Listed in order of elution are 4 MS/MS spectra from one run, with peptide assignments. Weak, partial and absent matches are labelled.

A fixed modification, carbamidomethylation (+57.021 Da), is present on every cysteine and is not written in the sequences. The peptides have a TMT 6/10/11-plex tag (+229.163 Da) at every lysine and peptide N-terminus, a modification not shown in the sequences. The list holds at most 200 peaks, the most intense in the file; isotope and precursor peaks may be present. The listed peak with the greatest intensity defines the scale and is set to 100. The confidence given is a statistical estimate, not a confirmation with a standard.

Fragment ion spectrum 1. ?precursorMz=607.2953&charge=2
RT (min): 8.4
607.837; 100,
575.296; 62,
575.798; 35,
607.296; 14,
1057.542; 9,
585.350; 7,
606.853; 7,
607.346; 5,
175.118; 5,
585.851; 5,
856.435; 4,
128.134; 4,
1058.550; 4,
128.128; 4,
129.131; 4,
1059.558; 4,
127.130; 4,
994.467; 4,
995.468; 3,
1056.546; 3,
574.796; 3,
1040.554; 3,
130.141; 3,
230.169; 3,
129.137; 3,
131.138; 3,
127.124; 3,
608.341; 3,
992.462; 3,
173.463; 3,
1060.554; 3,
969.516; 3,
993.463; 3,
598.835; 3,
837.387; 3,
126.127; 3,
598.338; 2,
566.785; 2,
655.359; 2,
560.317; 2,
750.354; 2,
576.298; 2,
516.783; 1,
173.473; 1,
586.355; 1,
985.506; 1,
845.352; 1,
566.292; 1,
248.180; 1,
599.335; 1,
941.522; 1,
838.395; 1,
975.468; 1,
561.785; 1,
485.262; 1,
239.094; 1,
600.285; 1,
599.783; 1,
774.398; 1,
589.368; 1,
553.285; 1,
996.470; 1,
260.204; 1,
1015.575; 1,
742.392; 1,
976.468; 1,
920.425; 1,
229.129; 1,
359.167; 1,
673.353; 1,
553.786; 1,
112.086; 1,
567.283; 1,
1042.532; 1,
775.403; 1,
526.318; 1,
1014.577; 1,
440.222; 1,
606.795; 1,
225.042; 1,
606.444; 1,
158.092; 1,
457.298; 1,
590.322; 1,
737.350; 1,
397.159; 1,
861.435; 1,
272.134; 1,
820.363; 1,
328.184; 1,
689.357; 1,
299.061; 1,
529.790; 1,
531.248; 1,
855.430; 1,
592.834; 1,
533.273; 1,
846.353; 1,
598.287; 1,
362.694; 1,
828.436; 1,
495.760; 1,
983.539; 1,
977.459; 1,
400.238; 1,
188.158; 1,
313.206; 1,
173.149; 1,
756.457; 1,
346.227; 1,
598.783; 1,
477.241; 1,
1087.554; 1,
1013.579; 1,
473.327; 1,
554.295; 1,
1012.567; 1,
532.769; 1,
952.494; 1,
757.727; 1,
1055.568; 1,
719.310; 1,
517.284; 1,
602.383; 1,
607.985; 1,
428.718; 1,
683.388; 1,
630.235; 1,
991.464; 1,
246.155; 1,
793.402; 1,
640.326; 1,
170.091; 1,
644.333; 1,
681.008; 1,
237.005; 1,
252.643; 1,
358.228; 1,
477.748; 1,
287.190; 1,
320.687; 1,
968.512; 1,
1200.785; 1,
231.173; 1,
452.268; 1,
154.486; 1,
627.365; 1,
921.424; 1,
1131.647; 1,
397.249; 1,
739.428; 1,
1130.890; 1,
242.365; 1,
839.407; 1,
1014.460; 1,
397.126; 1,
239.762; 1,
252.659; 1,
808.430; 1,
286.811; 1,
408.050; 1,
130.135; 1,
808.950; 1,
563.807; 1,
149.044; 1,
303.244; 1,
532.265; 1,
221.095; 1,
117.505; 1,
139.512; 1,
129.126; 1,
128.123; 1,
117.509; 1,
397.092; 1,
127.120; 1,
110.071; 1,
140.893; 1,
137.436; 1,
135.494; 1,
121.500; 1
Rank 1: M(+15.99)SCLTSNR (moderate)
Annotated peaks: prec-CH4SO^2 at 575.296 | prec-CH4SO^2+i at 575.798 | prec^2 at 607.296 | y(1) at 175.118 | reporter ion at 128.134 | reporter ion at 128.128 | reporter ion at 129.131 | reporter ion at 127.130 | reporter ion at 130.141 | tag ion at 230.169 | reporter ion at 129.137 | reporter ion at 131.138 | reporter ion at 127.124 | y(7) at 837.387 | reporter ion at 126.127 | y(6) at 750.354 | prec-CH4SO^2+2i at 576.298 | y(7)+i at 838.395 | b(5)-CH4SO at 774.398 | y(3)-NH3 at 359.167 | b(4)-CH4SO at 673.353 | immonium R-NH3 at 112.086 | b(5)-CH4SO+i at 775.403 | y(1)-NH3 at 158.092 | y(5) at 590.322 | b(4) at 737.350 | b(6)-CH4SO at 861.435 | y(2)-NH3 at 272.134 | y(7)-NH3 at 820.363 | prec-H2O^2 at 598.287 | b(2)-CH4SO at 400.238 | prec-H2O^2+i at 598.783 | y(4) at 477.241 | tag ion+i at 231.173 | reporter ion at 130.135 | reporter ion at 129.126 | reporter ion at 128.123 | reporter ion at 127.120

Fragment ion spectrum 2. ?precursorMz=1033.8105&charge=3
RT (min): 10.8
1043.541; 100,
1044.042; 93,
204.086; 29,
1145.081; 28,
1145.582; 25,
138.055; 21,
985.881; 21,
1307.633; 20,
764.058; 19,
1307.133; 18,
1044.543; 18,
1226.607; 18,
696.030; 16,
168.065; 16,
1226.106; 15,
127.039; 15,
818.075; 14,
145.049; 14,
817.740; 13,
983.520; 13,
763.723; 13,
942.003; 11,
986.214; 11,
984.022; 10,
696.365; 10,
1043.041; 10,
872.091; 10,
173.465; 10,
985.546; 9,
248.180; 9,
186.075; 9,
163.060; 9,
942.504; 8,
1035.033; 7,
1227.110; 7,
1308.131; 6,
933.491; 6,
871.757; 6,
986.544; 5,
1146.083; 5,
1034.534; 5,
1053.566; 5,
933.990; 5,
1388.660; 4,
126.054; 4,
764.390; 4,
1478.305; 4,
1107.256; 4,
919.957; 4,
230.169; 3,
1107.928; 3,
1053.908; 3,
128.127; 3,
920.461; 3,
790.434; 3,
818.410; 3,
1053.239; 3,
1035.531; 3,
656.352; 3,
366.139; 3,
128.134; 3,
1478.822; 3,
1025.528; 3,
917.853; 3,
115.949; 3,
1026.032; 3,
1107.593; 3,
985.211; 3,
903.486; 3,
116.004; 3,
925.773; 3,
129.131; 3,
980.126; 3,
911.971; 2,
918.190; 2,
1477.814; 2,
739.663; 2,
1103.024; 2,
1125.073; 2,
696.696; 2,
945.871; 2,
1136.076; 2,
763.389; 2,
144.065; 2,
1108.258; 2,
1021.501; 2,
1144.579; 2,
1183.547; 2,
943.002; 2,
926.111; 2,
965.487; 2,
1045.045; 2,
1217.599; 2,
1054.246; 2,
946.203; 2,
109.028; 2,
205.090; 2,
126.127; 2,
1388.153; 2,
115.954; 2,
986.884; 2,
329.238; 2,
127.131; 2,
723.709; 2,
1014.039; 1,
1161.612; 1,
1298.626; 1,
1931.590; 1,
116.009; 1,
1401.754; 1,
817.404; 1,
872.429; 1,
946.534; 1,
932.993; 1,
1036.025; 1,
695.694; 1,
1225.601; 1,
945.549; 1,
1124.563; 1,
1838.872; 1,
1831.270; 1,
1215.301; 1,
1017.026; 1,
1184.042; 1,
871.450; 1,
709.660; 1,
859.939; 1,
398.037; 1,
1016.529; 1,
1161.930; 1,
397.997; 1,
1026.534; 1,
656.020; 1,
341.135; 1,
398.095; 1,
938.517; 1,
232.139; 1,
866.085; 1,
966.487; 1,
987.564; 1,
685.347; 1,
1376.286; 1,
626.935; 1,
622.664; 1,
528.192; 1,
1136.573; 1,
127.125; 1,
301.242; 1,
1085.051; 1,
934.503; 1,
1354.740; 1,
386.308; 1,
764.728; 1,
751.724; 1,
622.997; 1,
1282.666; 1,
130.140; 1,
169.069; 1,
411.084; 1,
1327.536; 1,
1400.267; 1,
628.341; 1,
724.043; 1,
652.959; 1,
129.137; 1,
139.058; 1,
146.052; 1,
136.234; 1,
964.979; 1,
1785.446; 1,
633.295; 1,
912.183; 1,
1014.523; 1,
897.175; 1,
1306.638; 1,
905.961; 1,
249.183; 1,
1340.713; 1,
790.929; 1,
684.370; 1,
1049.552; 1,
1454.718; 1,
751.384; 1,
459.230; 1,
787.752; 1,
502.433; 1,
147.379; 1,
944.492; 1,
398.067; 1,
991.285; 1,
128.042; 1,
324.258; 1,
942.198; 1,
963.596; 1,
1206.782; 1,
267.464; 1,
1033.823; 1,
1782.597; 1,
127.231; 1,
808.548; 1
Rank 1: none found

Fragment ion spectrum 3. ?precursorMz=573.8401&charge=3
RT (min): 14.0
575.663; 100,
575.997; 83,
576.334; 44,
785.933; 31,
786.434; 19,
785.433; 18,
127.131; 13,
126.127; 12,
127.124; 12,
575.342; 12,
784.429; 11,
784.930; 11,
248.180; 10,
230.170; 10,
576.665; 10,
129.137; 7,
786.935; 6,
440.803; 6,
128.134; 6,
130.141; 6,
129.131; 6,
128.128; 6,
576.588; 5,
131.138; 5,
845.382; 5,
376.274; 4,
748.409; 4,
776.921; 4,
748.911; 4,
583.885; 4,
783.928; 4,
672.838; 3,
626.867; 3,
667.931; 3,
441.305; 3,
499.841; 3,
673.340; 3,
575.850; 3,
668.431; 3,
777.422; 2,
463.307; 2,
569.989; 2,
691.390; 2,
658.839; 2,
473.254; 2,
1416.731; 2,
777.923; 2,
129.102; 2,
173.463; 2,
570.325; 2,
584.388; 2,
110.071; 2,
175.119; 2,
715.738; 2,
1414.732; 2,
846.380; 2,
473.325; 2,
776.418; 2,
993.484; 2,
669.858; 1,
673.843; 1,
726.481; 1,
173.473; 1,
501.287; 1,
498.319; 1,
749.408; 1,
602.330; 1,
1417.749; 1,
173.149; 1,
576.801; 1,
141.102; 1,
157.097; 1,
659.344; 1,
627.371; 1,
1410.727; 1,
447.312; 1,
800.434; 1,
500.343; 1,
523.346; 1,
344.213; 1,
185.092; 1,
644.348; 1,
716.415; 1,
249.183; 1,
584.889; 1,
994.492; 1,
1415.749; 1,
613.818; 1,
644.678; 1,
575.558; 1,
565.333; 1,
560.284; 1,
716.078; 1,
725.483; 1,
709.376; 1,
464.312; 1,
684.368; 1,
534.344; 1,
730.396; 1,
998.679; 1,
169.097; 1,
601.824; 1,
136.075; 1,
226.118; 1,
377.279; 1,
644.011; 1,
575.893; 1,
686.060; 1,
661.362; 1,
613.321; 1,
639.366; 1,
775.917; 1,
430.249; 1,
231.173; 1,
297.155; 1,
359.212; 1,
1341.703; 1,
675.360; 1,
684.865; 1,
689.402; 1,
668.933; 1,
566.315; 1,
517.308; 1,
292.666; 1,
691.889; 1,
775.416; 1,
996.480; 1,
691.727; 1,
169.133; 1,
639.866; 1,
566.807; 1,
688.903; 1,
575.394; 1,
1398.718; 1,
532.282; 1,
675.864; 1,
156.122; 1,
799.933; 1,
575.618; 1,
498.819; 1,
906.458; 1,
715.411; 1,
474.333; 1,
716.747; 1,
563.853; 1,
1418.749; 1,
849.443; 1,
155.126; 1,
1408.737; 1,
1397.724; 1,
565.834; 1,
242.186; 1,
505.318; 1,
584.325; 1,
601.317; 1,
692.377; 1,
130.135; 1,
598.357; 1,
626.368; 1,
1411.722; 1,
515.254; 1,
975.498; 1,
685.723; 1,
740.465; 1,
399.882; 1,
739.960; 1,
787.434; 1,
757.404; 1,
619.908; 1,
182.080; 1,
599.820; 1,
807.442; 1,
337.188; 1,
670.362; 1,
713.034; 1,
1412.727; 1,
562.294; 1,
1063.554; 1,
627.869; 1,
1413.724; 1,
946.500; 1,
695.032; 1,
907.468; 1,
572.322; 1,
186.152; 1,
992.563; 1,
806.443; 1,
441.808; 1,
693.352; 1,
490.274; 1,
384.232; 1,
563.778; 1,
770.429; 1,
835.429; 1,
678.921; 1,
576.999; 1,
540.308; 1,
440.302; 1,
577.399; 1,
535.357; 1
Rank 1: unidentified

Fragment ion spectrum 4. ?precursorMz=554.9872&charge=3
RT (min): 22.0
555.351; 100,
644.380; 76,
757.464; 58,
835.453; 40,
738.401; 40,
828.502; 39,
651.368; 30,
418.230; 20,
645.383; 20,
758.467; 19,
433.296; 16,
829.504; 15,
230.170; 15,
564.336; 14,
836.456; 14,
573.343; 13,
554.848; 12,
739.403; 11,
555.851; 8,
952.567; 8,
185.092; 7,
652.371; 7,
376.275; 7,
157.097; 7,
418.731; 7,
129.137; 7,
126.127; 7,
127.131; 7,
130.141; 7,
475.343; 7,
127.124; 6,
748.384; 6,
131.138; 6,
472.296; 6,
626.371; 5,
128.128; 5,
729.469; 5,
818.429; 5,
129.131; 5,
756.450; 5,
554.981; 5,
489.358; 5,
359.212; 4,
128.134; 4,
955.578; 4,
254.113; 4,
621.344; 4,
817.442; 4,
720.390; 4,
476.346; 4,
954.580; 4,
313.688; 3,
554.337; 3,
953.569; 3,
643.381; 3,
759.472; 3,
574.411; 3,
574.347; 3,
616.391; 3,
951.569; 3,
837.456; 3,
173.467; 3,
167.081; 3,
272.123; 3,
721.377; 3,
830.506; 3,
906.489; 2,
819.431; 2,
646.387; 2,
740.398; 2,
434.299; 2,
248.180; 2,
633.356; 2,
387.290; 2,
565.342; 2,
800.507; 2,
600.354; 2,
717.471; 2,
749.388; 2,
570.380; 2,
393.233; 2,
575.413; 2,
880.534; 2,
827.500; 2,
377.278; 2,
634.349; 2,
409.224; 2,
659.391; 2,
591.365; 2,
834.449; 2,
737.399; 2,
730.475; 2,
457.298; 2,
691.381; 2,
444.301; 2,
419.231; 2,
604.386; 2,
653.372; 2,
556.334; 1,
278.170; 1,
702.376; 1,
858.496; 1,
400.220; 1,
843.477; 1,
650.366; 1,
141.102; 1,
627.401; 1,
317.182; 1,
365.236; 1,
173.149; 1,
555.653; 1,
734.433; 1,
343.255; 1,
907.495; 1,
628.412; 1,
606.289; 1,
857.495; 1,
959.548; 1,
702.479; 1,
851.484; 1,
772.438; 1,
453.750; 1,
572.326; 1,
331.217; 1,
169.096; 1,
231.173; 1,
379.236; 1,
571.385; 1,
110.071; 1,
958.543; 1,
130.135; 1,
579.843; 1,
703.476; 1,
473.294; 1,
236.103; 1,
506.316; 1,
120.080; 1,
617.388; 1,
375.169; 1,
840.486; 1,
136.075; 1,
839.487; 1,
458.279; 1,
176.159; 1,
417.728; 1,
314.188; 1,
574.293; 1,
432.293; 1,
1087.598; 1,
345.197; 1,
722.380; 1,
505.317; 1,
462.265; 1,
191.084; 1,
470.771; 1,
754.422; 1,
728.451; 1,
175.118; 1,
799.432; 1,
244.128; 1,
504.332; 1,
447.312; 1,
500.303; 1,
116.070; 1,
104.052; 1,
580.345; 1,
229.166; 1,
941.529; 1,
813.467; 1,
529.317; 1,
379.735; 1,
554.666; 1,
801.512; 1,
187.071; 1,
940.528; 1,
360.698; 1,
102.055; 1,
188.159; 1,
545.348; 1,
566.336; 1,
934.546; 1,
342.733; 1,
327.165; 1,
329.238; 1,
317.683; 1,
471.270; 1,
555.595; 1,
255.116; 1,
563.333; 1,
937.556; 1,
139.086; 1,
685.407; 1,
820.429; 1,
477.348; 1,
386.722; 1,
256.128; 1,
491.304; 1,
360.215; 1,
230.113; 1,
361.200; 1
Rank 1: none found
Seems to contain ions of: INIGETTQVVK, 3+, precursor 554.01. Ions: y(1) at 376.275 | b(2) at 457.298 | y(2) at 475.343 | b(3) at 570.380 | y(3) at 574.411 | b(4) at 627.401 | b(5) at 756.450 | b(6) at 857.495 | b(7) at 958.543

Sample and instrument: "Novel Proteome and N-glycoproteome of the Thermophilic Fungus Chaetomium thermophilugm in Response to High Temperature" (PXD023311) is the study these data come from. The analysed material came from Thermochaetoides thermophila. Sample details: strain: CGMCC 3.17990; material: mycelium; medium: CCM medium; time: 3 days growth; temperature: 30, 50 and 55 °C mixed in one TMT set; fraction: 10. The proteins underwent trypsin digestion. Spectra were acquired by HCD fragmentation; the instrument was Q Exactive Plus.